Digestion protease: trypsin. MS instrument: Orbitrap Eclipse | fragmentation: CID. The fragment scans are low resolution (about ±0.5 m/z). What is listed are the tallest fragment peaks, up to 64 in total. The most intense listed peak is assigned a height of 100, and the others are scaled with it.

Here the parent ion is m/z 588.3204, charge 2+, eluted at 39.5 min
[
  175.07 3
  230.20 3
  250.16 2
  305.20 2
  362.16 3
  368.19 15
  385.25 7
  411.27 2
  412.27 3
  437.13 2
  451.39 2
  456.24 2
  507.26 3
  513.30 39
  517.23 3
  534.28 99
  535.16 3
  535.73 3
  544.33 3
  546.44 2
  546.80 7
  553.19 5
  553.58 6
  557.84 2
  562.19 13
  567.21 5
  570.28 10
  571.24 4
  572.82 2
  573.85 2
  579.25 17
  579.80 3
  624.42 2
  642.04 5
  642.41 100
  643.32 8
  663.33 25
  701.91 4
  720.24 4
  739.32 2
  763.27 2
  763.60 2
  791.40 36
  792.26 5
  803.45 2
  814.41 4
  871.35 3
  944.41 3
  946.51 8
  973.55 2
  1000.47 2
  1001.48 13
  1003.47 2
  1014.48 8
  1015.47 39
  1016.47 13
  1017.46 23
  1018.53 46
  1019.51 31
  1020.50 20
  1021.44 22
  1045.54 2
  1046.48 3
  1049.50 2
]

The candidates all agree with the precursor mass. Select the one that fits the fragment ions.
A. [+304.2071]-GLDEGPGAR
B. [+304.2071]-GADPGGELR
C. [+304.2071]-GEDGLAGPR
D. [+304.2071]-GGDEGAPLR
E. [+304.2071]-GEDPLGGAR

[+304.2071]-GGDEGAPLR, labeled D. Count the b and y ions that match: 4 for A, 5 for B, 7 for C, 12 for D and 5 for E.

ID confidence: 99%
Annotated peaks: 642.41 = y6; 534.28 = b3; 513.30 = y5; 791.40 = b6; 663.33 = b4; 579.25 = precursor-H2O 2+; 368.19 = y3-NH3; 1001.48 = b8; 643.32 = y6 isotope; 385.25 = y3; 792.26 = b6 isotope; 814.41 = y8; 720.24 = b5; 535.16 = b3 isotope; 175.07 = y1; 362.16 = b1; 739.32 = y7-H2O; 456.24 = y4; 624.42 = y6-H2O